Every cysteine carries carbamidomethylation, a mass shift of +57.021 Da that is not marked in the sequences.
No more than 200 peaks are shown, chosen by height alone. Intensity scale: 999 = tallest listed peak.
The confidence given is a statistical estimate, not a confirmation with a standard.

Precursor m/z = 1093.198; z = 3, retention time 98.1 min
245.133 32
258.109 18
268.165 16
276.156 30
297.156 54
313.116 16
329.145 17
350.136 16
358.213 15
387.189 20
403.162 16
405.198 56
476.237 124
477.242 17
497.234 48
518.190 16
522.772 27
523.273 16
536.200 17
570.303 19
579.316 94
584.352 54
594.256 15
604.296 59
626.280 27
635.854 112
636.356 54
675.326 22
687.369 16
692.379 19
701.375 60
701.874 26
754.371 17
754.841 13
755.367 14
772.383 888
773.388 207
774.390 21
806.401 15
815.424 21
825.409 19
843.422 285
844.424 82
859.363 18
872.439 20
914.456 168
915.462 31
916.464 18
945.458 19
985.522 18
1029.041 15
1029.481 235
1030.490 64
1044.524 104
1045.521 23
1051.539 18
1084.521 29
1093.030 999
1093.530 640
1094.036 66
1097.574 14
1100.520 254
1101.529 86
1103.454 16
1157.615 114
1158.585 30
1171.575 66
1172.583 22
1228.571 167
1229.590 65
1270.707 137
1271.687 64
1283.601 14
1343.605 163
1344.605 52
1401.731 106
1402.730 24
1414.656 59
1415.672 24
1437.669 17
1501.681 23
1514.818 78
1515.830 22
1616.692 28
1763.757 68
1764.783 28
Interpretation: VSVGDKTQTGALIMIFDSADGAADAAPAQAEEK (99%)
Modified residues: none
Explained intensity: 68%
Cleavages seen: 23 of 32
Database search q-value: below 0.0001
Protein match: Dihydrolipoyllysine-residue acetyltransferase component of pyruvate dehydrogenase complex (aceF, P06959)
Protein positions: 59-91
Organism: Escherichia coli
Order not fixed by the main ion series: V1-T7, T9-A11, E32-K33
Fragment annotation: y2 (276.156); y3 (405.198); y4 (476.237); y5 (604.296); y6 (675.326); y7 (772.383); y8 (843.422); y9 (914.456); y10 (1029.481); y11 (1100.520); y12 (1171.575); y13 (1228.571); y14 (1343.605); y15 (1414.656); y16 (1501.681); y17 (1616.692); y18 (1763.757); b7 (687.369); b8 (815.424); b11 (1044.524); b11^2 (522.772); b12 (1157.615); b12^2 (579.316); b13 (1270.707); b13^2 (635.854); b14 (1401.731); b14^2 (701.375); b15 (1514.818); y3-H2O (387.189); y7-H2O (754.371); y8-H2O (825.409); b3-H2O (268.165); b12-H2O^2 (570.303); b14-H2O^2 (692.379); int. IM (245.133); int. AAD (258.109); int. PAQ (297.156); int. QAE (329.145); int. FDS (350.136); int. LIM (358.213); int. PAQAE (497.234); int. PAQAEE (626.280); y4 iso1 (477.242); b11^2 iso1 (523.273); b13^2 iso1 (636.356); b14^2 iso1 (701.874); y7-H2O iso1 (755.367); y7 iso1 (773.388); y7 iso2 (774.390); y8 iso1 (844.424); y9 iso1 (915.462); y9 iso2 (916.464); y10 iso1 (1030.490); b11 iso1 (1045.521); y11 iso1 (1101.529); y12 iso1 (1172.583); y14 iso1 (1344.605); b14 iso1 (1402.730); y15 iso1 (1415.672); b15 iso1 (1515.830)

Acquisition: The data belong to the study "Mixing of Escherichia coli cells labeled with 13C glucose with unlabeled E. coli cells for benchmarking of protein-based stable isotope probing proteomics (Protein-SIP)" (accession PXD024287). This one is from Escherichia coli. The proteins underwent trypsin digestion. The peptide ions were fragmented by HCD; the mass spectrometer was Q Exactive Plus.